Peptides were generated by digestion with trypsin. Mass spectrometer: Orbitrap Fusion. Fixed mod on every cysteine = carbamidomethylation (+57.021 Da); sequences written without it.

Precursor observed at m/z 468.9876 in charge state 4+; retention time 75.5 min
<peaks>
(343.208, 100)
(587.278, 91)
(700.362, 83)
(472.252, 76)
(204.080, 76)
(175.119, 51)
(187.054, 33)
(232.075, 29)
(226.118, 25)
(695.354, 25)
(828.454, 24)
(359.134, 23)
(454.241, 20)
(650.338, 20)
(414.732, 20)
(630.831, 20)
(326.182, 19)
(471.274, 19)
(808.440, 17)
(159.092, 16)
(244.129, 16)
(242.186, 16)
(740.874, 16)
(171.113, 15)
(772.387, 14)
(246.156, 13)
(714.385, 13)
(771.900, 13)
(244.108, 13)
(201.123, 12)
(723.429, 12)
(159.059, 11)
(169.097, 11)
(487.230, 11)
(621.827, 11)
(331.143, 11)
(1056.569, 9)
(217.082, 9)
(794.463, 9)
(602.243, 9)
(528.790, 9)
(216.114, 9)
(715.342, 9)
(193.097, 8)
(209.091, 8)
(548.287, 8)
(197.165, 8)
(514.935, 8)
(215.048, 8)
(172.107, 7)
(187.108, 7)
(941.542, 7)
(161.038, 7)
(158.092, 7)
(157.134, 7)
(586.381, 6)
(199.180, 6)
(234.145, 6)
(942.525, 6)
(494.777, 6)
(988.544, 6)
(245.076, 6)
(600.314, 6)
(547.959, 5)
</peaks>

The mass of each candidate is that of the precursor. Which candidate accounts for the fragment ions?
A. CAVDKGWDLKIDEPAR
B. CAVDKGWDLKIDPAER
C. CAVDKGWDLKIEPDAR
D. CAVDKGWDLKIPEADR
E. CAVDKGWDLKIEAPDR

The answer is A.

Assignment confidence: confident, 99%
Peak identities:
| m/z | ion |
|---|---|
| 158.092 | y1-NH3+ |
| 159.092 | immonium W |
| 169.097 | int PA |
| 171.113 | int AV |
| 172.107 | y3++ |
| 175.119 | y1+ |
| 204.080 | a2+ |
| 216.114 | int GW-CO |
| 217.082 | int DE-CO |
| 232.075 | b2+ |
| 242.186 | int LK |
| 244.108 | int GW |
| 244.129 | int DK |
| 245.076 | int DE |
| 246.156 | y2+ |
| 326.182 | y3-NH3+ |
| 331.143 | b3+ |
| 343.208 | y3+ |
| 359.134 | int GWD |
| 414.732 | y7++ |
| 454.241 | y4-H2O+ |
| 471.274 | y8++ |
| 472.252 | y4+ |
| 487.230 | int DKGW |
| 514.935 | y13+++ |
| 528.790 | y9++ |
| 547.959 | y14+++ |
| 587.278 | y5+ |
| 621.827 | y10++ |
| 650.338 | y11++ |
| 700.362 | y6+ |
| 714.385 | y12++ |
| 771.900 | y13++ |
| 828.454 | y7+ |
| 941.542 | y8+ |
| 1056.569 | y9+ |